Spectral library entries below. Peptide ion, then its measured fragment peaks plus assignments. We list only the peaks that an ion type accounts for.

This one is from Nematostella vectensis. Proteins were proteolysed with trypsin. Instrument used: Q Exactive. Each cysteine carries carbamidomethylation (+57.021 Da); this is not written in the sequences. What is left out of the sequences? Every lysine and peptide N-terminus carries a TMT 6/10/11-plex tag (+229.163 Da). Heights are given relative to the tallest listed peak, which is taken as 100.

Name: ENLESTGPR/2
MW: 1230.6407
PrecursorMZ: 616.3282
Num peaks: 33
102.055 9 Imm-E
112.087 20 Imm-R-NH3
155.081 7 internal-GP
158.092 16 y1-NH3
175.119 41 y1
230.169 100 tag ion
255.144 75 y2-NH3
272.171 15 y2
312.165 67 y3-NH3
329.192 15 y3
331.217 25 a1
359.211 41 b1
413.213 8 y4-NH3
430.239 15 y4
445.259 7 a2
473.254 39 b2
500.244 7 y5-NH3
517.271 58 y5
558.342 16 a3
586.338 32 b3
646.312 14 y6
687.384 16 a4
715.379 82 b4
759.397 17 y7
784.407 10 b5-H2O
802.412 41 b5
856.412 9 y8-NH3
873.439 50 y8
875.464 13 a6
885.448 17 b6-H2O
903.459 26 b6
942.469 18 b7-H2O
960.478 41 b7
Certainty: 99%

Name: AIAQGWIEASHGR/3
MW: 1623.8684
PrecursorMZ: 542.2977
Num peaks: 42
101.071 8 Imm-Q
102.055 3 Imm-E
110.071 12 Imm-H
112.087 3 Imm-R-NH3
158.092 5 y1-NH3
159.091 100 Imm-W
175.118 20 y1
195.087 2 internal-HG
200.102 2 internal-AQ
215.138 4 internal-IE-CO
216.112 8 internal-GW-CO
225.097 5 internal-SH
230.169 11 tag ion
232.139 9 y2
243.133 4 internal-IE
244.107 8 internal-GW
273.211 3 a1
301.206 13 b1
352.171 4 y3-NH3
369.198 11 y3
386.295 4 a2
414.289 22 b2
425.175 2 internal-EASH
439.203 2 y4-NH3
456.229 17 y4
457.331 2 a3
485.326 31 b3
510.235 2 y5-NH3
527.266 34 y5
585.389 5 a4
613.384 28 b4
638.298 15 y6-H2O
642.410 2 a5
653.379 4 b5-NH3
656.308 54 y6
670.405 64 b5
769.391 28 y7
828.489 16 a6
839.457 2 b6-NH3
856.484 17 b6
955.470 3 y8
1012.492 5 y9
Certainty: 99%

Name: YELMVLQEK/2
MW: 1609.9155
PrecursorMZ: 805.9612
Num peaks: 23
136.075 9 Imm-Y
230.169 100 tag ion
365.237 10 a1
376.274 42 y1
393.232 16 b1
494.280 9 a2
505.316 18 y2
522.274 35 b2
607.363 5 a3
633.374 18 y3
635.357 31 b3
738.402 4 a4
746.458 26 y4
766.397 37 b4
837.471 4 a5
845.525 16 y5
865.465 37 b5
976.566 15 y6
978.550 19 b6
1089.650 12 y7
1106.608 9 b7
1218.694 8 y8
1235.648 7 b8
Certainty: 99%